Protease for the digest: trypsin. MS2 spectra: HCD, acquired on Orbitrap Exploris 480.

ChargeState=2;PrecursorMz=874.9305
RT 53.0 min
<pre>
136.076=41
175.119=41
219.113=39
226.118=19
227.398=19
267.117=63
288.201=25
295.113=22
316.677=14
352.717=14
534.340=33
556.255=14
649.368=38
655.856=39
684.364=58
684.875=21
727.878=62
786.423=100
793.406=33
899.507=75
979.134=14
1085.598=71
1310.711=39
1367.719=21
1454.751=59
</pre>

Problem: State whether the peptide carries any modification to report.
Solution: Negative.

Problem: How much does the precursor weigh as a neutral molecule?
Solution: M = (m/z − 1.00728) × 2 = 1747.846 Da.

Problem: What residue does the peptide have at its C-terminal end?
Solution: It is arginine (R).

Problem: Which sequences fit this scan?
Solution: YMSGPQWLHDFVLR [0.99]

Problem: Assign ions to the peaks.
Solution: 136.076 = immonium Y | 175.119 = y1 | 226.118 = int. PQ | 267.117 = a2 | 288.201 = y2 | 295.113 = b2 | 534.340 = y4 | 649.368 = y5 | 655.856 = y10^2+ | 684.364 = y11^2+ | 727.878 = y12^2+ | 786.423 = y6 | 793.406 = y13^2+ | 899.507 = y7 | 1085.598 = y8 | 1310.711 = y10 | 1367.719 = y11 | 1454.751 = y12